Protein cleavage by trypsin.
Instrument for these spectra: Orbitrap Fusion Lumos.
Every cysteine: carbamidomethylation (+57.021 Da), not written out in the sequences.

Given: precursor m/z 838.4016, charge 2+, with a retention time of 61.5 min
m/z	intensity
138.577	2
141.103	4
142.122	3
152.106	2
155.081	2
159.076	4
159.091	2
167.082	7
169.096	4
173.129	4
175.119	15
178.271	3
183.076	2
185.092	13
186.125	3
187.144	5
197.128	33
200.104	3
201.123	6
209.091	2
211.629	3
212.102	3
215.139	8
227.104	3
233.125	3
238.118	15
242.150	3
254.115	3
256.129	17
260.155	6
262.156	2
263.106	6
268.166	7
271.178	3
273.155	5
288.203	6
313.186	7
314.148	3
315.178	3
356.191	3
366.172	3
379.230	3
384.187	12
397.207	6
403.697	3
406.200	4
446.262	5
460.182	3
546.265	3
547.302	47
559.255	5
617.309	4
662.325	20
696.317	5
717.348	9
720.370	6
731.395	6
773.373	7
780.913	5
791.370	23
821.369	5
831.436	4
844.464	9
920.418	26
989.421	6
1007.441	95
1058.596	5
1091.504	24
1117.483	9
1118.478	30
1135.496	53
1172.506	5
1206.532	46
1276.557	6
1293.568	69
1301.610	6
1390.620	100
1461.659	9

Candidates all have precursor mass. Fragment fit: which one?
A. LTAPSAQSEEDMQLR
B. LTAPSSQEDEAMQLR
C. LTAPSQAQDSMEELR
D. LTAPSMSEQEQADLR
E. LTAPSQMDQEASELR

Candidate A, LTAPSAQSEEDMQLR. The number of matched b and y ions is 13 for A, 8 for B, 8 for C, 7 for D and 8 for E.

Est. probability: 0.99
Ion assignments: int AP-CO 141.103, int SA 159.076, int PS-H2O 167.082, int AP 169.096, y1 175.119, int PS 185.092, a2 187.144, b2-H2O 197.128, int AQ 200.104, b2 215.139, int APS-H2O 238.118, int QL 242.150, int APS 256.129, b3-H2O 268.166, y2-NH3 271.178, y2 288.203, int PSAQ 384.187, y4 547.302, y9-H2O^2 559.255, y5 662.325, y6 791.370, y7 920.418, y8-H2O 989.421, y8 1007.441, y9-H2O 1117.483, y9-NH3 1118.478, y9 1135.496, y10 1206.532, y11-NH3 1276.557, y11 1293.568, y12 1390.620, y13 1461.659